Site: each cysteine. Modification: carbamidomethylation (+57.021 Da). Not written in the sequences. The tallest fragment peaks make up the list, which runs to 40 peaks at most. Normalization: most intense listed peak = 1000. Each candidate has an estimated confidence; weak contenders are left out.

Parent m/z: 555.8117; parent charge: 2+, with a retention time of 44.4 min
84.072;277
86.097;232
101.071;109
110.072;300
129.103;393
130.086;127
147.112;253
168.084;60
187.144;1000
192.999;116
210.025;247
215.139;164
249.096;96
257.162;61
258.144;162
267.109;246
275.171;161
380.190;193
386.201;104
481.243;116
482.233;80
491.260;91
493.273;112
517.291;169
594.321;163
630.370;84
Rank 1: TIEHIIEQK
Certainty: very strong, 99%
Theoretical neutral mass: 1109.6081 Da | Precursor error: +0.7 ppm | Bonds covered: 5 of 8 | Protein: ATP-dependent Clp protease ATP-binding subunit ClpE (clpE, P35594) | Position in protein: 417-425 | Observed mass: 1109.609 Da | Residues whose order the peaks leave open: T1-I2, E3-H4, I6-E7
Annotation: 147.112 y(1)+ +K | 275.171 y(2)+ +Q | 517.291 y(4)+ +IE | 630.370 y(5)+ +I | 215.139 b(2)+ +TI | 481.243 b(4)+ +EH | 594.321 b(5)+ +I | 129.103 y(1)-H2O+ | 130.086 y(1)-NH3+ | 257.162 y(2)-H2O+ | 258.144 y(2)-NH3+ | 386.201 y(3)-H2O+ | 187.144 a(2)+ | 249.096 int. EH-H2O | 267.109 int. EH | 380.190 int. IEH | 493.273 int. IEHI | 86.097 immonium L/I | 101.071 immonium Q | 110.072 immonium H

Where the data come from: The sample derives from Streptococcus pneumoniae TIGR4. The study checks for ribosomal protein bL27 and its N-terminal processing in purified 70S ribosomes of Streptococcus pneumoniae. Ribosomes from wild-type TIGR4 are compared with those from a TIGR4 mutant lacking the Prp protease, one run each. Sample details: strain: TIGR4; material: purified 70S ribosome; extract: in-gel trypsin digest, three gel slices. Protease used: trypsin. Instrument used: Q Exactive HF.